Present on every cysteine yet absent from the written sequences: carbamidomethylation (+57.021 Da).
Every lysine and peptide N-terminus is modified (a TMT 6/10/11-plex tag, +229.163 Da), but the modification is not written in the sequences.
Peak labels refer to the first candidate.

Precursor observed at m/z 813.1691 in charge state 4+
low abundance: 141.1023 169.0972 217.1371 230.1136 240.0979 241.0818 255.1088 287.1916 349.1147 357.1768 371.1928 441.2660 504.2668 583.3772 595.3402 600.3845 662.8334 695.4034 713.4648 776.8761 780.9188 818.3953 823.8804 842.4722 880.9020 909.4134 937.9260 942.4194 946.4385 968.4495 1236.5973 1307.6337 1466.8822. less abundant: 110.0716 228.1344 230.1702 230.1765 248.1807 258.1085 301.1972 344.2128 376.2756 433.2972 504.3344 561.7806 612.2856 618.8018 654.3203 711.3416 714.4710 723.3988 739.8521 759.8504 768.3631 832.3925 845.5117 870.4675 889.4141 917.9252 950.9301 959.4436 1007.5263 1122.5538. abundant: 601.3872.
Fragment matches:
376.2756: y1
433.2972: y2
504.3344: y3
601.3872: y4
301.1972: y4²⁺
714.4710: y5
845.5117: y6
287.1916: b1
344.2128: b2
441.2660: b3
595.3402: b5
723.3988: b6
870.4675: b7
1007.5263: b8
504.2668: b8²⁺
1122.5538: b9
561.7806: b9²⁺
1236.5973: b10
618.8018: b10²⁺
1307.6337: b11
654.3203: b11²⁺
711.3416: b12²⁺
739.8521: b13²⁺
768.3631: b14²⁺
832.3925: b15²⁺
889.4141: b16²⁺
917.9252: b17²⁺
968.4495: b18²⁺
583.3772: y4-H2O
759.8504: b14-NH3²⁺
823.8804: b15-NH3²⁺
880.9020: b16-NH3²⁺
909.4134: b17-NH3²⁺
959.4436: b18-H2O²⁺
695.4034: a6
842.4722: a7
141.1023: internal PA-CO
169.0972: internal PA
228.1344: internal VQ
230.1136: internal QE-CO
240.0979: internal QE-H2O
258.1085: internal QE
357.1768: internal VQE
371.1928: internal QEI
110.0716: H immonium
230.1702: whole tag
Likeliest peptide: GGPPGQFHDNANGGQNGTVQEIMIPAGK
Chance of being right: 0.99
Competing matches: none in contention
Elemental formula: C134[13C]8H223N39[15N]2O44S
Monoisotopic mass: 3248.6402 Da
Precursor mass error: +2.2 ppm
Bonds covered: 23 of 27
From protein: Far upstream element-binding protein 2 (KHSRP, Q92945)
Taxon: Homo sapiens
Precursor neutral mass: 3248.647 Da

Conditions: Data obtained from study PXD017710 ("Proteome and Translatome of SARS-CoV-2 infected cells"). Source species: Homo sapiens. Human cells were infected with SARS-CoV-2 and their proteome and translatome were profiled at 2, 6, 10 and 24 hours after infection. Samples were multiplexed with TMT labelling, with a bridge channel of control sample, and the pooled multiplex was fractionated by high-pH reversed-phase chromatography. Proteolysis: trypsin. Instrument = Q Exactive HF; fragmentation = HCD.